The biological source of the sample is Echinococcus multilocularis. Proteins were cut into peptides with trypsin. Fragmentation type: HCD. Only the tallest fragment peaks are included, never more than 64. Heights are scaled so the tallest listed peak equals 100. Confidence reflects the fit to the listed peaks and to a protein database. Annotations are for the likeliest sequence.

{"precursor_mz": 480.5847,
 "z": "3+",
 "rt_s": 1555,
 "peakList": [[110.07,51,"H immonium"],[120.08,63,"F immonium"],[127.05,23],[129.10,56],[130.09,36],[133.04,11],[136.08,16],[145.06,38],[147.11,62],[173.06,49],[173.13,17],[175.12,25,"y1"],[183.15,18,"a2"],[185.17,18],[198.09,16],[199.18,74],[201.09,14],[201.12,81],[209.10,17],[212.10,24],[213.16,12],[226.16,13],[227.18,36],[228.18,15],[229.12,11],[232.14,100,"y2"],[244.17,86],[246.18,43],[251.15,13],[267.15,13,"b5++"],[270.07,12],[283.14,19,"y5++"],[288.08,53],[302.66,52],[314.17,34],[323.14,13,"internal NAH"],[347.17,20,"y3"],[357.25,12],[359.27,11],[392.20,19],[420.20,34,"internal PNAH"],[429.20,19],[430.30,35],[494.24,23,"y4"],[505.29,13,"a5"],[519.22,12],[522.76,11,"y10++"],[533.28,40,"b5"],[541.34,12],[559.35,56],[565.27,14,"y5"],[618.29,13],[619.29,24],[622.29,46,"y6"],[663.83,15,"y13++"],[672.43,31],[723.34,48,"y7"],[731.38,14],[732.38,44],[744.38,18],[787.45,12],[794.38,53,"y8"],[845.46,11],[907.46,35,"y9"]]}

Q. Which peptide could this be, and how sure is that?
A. LPNAHLATGAFDGR, very high
Probably mixed in: DGDIEAIVK [z=2] - y1 147.11, b2 173.06, y2 246.18, b3 288.08, y3 359.27, y4 430.30, y5 559.35, y6 672.43, y7 787.45